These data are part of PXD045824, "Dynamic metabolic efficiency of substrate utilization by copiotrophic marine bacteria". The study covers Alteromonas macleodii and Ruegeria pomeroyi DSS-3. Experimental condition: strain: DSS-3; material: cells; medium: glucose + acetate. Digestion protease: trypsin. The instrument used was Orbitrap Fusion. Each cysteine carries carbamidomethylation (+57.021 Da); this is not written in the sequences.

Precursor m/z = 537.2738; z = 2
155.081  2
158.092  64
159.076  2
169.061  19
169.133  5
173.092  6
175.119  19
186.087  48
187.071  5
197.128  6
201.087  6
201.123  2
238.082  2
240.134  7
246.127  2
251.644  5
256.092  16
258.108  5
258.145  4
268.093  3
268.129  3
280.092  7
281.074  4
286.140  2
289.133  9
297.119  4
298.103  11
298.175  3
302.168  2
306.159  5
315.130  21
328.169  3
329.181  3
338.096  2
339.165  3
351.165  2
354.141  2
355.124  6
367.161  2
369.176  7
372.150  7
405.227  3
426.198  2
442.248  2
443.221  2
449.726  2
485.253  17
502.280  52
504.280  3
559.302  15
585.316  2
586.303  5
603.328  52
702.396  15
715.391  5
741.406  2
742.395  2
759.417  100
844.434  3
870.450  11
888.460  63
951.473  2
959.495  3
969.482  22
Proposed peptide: NAEGVTPVMR - very high
Elemental formula: C44H76N14O15S | Matched intensity: 84% | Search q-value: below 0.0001 | Species: Ruegeria pomeroyi | Measured neutral mass: 1072.533 Da
Peaks accounted for:
175.119 → y1
306.159 → y2
405.227 → y3
502.280 → y4
603.328 → y5
302.168 → y5²⁺
702.396 → y6
759.417 → y7
888.460 → y8
959.495 → y9
186.087 → b2
315.130 → b3
372.150 → b4
289.133 → y2-NH3
485.253 → y4-NH3
585.316 → y5-H2O
586.303 → y5-NH3
741.406 → y7-H2O
742.395 → y7-NH3
870.450 → y8-H2O
169.061 → b2-NH3
297.119 → b3-H2O
298.103 → b3-NH3
354.141 → b4-H2O
355.124 → b4-NH3
158.092 → a2
159.076 → int(EG-CO)
169.133 → int(PV-CO)
173.092 → int(AE-CO)
187.071 → int(EG)
197.128 → int(PV)
201.087 → int(AE)
201.123 → int(VT)
240.134 → int(GVT-H2O)
258.108 → int(AEG)
258.145 → int(GVT)
268.129 → int(EGV-H2O)
286.140 → int(EGV)
298.175 → int(VTP)
328.169 → int(PVM)